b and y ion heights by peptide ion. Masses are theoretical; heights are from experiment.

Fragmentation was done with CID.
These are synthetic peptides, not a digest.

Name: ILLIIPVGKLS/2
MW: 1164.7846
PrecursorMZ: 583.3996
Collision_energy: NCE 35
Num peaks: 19
219.13 30 y2
227.18 100 b2
340.26 310 b3
357.23 40 y7 2+
404.25 20 y4
453.34 440 b4
470.32 150 y9 2+
474.34 30 b9 2+
503.32 90 y5
526.86 80 y10 2+
530.88 70 b10 2+
566.43 260 b5
600.37 10 y6
663.48 20 b6
713.46 999 y7
826.54 160 y8
939.62 110 y9
947.67 90 b9
1052.71 10 y10

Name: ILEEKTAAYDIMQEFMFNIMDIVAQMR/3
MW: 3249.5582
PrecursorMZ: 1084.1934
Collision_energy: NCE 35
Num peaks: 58
306.16 40 y2
356.22 20 b3
393.22 10 b7 2+
416.72 20 y7 2+
434.22 250 y3
485.26 20 b4
505.26 849 y4
567.79 10 b10 2+
604.32 529 y5
613.36 40 b5
624.33 20 b11 2+
669.34 30 y11 2+
689.85 20 b12 2+
714.40 20 b6
717.41 240 y6
734.86 10 y12 2+
753.88 30 b13 2+
785.44 80 b7
808.39 20 y13 2+
818.40 120 b14 2+
832.43 559 y7
856.48 110 b8
872.91 20 y14 2+
891.93 140 b15 2+
936.94 30 y15 2+
957.45 80 b16 2+
963.48 999 y8
1002.46 60 y16 2+
1019.54 190 b9
1030.99 190 b17 2+
1059.01 50 y17 2+
1076.56 170 y9
1088.01 50 b18 2+
1116.52 20 y18 2+
1134.57 120 b10
1144.55 609 b19 2+
1190.60 470 y10
1198.05 20 y19 2+
1210.07 190 b20 2+
1233.57 10 y20 2+
1247.65 170 b11
1267.59 240 b21 2+
1269.09 70 y21 2+
1319.61 30 y22 2+
1324.13 370 b22 2+
1337.67 370 y11
1373.66 709 b23 2+
1378.69 130 b12
1383.66 40 y23 2+
1448.18 10 y24 2+
1468.71 160 y12
1473.21 330 b25 2+
1506.75 60 b13
1615.78 70 y13
1635.79 50 b14
1744.82 50 y14
1782.86 40 b15
1913.90 20 b16

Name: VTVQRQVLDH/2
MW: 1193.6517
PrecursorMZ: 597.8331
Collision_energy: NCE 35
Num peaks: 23
201.12 30 b2
271.10 210 y2
300.19 10 b3
356.71 20 b6 2+
384.19 160 y3
406.24 30 b7 2+
428.25 20 b4
448.24 80 y7 2+
462.78 30 b8 2+
483.26 80 y4
497.78 320 y8 2+
520.30 60 b9 2+
548.30 200 y9 2+
584.35 70 b5
611.31 30 y5
712.41 90 b6
767.42 70 y6
811.48 340 b7
895.47 80 y7
924.56 599 b8
994.54 80 y8
1039.59 999 b9
1095.59 10 y9

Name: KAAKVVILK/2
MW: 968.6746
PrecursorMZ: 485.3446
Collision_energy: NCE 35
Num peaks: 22
147.11 300 y1
200.14 110 b2
236.68 350 y4 2+
260.20 240 y2
271.18 60 b3
286.21 40 y5 2+
299.21 430 b6 2+
350.26 70 y6 2+
373.28 170 y3
385.78 120 y7 2+
399.27 240 b4
412.29 410 b8 2+
421.30 839 y8 2+
472.35 310 y4
498.34 90 b5
571.42 310 y5
597.41 400 b6
699.51 110 y6
710.49 470 b7
770.55 509 y7
823.58 999 b8
841.59 959 y8

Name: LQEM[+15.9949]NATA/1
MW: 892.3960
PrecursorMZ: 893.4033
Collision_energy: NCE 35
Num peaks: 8
371.19 20 b3
518.23 110 b4
523.22 90 y5
632.27 120 b5
652.26 280 y6
703.31 959 b6
780.32 10 y7
804.36 999 b7

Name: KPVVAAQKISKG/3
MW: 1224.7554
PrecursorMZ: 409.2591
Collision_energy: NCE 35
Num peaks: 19
204.13 10 y2
226.15 10 b2
266.68 20 y5 2+
291.17 20 y3
325.22 10 b3
330.71 50 y6 2+
366.22 130 y7 2+
404.25 999 y4
451.28 40 y9 2+
468.31 20 b9 2+
495.33 40 b5
500.81 60 y10 2+
511.82 60 b10 2+
532.35 40 y5
549.34 769 y11 2+
566.37 30 b6
660.40 10 y6
694.42 20 b7
901.55 20 y9

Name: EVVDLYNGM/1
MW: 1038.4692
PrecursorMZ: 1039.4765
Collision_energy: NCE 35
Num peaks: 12
321.12 40 y3
328.19 40 b3
443.21 140 b4
484.19 140 y4
556.30 539 b5
597.27 380 y5
712.30 320 y6
719.36 999 b6
811.37 380 y7
833.40 889 b7
890.43 699 b8
910.43 30 y8

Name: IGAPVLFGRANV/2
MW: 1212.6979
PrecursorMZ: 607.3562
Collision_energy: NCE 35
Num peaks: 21
242.15 30 b3
339.20 30 b4
438.27 30 b5
456.28 20 b9 2+
459.27 10 y4
486.78 999 y9 2+
491.80 30 b10 2+
516.29 70 y5
522.30 150 y10 2+
548.82 450 b11 2+
550.81 80 y11 2+
551.36 110 b6
663.36 60 y6
698.42 50 b7
776.44 50 y7
875.51 40 y8
911.55 10 b9
972.56 160 y9
982.58 20 b10
1096.63 10 b11
1100.62 20 y11

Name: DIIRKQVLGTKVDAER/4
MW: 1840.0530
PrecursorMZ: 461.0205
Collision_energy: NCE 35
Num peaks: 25
175.12 10 y1
229.12 40 b2
295.15 20 y5 2+
359.20 20 y6 2+
375.20 80 y3
377.73 20 b6 2+
427.27 30 b7 2+
438.23 130 y8 2+
448.59 20 y12 3+
451.29 50 b12 3+
483.81 20 b8 2+
489.63 20 b13 3+
490.23 150 y4
494.77 110 y9 2+
498.30 10 b4
500.63 110 y13 3+
512.32 20 b9 2+
513.31 10 b14 3+
538.32 999 y14 3+
544.31 110 y10 2+
562.84 20 b10 2+
576.02 10 y15 3+
589.29 60 y5
608.34 30 y11 2+
626.40 110 b5

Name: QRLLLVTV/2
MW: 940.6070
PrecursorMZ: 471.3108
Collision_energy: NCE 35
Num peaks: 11
219.13 539 y2
285.17 20 b2
318.20 120 y3
362.25 70 b6 2+
412.77 999 b7 2+
431.29 60 y4
511.34 90 b4
624.42 240 b5
657.45 20 y6
723.49 849 b6
824.54 110 b7

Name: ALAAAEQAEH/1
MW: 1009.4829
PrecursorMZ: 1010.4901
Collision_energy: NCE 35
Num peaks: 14
285.12 10 y2
327.20 20 b4
356.16 80 y3
398.24 160 b5
484.22 130 y4
527.28 220 b6
613.26 280 y5
655.34 370 b7
684.29 210 y6
726.38 799 b8
755.33 350 y7
826.37 370 y8
855.42 999 b9
939.45 210 y9

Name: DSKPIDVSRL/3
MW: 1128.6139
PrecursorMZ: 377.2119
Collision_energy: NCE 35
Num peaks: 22
132.10 40 y1
188.12 30 y3 2+
203.07 190 b2
214.61 30 b4 2+
237.66 569 y4 2+
271.15 90 b5 2+
288.20 120 y2
295.17 300 y5 2+
328.67 999 b6 2+
331.16 50 b3
351.71 50 y6 2+
400.24 50 y7 2+
421.72 60 b8 2+
428.21 20 b4
464.28 649 y8 2+
474.30 879 y4
499.77 260 b9 2+
507.80 320 y9 2+
541.30 240 b5
589.33 380 y5
656.33 769 b6
755.39 10 b7

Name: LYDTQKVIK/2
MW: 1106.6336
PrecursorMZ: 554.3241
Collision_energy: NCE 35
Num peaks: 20
244.18 48 y4 2+
260.20 95 y2
277.15 143 b2
358.74 71 y6 2+
359.27 95 y3
392.18 119 b3
416.25 333 y7 2+
424.73 48 b7 2+
481.27 95 b8 2+
487.36 143 y4
493.23 71 b4
497.78 619 y8 2+
615.42 95 y5
621.29 48 b5
716.47 309 y6
749.38 71 b6
831.49 999 y7
848.45 214 b7
961.54 380 b8
994.56 71 y8

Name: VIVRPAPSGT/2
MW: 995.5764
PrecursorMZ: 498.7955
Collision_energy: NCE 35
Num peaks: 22
177.09 30 y2
213.16 270 b2
283.19 20 b5 2+
312.23 60 b3
343.19 100 y7 2+
361.17 589 y4
367.24 100 b7 2+
392.72 50 y8 2+
410.76 110 b8 2+
432.21 70 y5
439.27 480 b9 2+
449.26 50 y9 2+
468.33 679 b4
529.26 390 y6
565.38 60 b5
636.42 829 b6
685.36 190 y7
733.47 40 b7
784.43 999 y8
820.50 220 b8
877.53 170 b9
897.52 30 y9